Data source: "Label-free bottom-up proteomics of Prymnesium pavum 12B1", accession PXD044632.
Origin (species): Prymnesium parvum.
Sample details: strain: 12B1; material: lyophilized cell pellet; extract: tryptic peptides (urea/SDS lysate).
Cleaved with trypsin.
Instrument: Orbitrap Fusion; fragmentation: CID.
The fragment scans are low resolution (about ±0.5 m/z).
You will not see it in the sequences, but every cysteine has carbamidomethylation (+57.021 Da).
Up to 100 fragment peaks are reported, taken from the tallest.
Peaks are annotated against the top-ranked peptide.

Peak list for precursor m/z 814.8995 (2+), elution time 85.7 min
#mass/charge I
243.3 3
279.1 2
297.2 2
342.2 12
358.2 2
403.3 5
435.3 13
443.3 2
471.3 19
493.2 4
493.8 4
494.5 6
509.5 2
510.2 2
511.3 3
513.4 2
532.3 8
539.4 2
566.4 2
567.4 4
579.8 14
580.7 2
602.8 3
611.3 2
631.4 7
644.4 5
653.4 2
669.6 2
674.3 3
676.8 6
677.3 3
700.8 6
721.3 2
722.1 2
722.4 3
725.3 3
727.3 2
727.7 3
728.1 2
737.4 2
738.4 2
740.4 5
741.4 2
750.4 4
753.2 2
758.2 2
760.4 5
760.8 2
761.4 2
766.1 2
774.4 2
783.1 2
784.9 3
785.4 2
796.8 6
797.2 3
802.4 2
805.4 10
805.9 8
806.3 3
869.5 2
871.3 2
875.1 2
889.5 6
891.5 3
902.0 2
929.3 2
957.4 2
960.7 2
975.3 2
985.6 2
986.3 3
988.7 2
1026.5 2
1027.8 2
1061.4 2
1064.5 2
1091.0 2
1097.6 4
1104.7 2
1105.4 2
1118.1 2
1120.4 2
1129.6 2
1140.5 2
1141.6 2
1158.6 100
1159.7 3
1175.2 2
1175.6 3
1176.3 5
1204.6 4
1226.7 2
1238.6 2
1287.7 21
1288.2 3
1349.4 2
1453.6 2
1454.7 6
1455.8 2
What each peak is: y3 +EVR (403.3), y4 +E (532.3), y5 +V (631.4), y6 +E (760.4), y7 +E (889.5), y10 +PTA (1158.6), y10^2+ (579.8), y11 +E (1287.7), y11^2+ (644.4), b3 +DLI (342.2), b4 +E (471.3), b7 +PTA (740.4), b8 +E (869.5), b10 +EV (1097.6), b11 +E (1226.7), b13 +EV (1454.7), y10-18 (1140.5), b7-18 (722.4), prec-18^2+ (805.4), b7 13C (741.4), y10 13C (1159.7), b13 13C (1455.8)
Rank 1: DLIEPTAEEVEEVR
Confidence: confident, 99%
PTMs: none; Calculated mass: 1627.7941 Da; Mass error: -5.9 ppm; Share of listed intensity explained: 53%; Bonds covered: 8 of 13; Observed mass: 1627.784 Da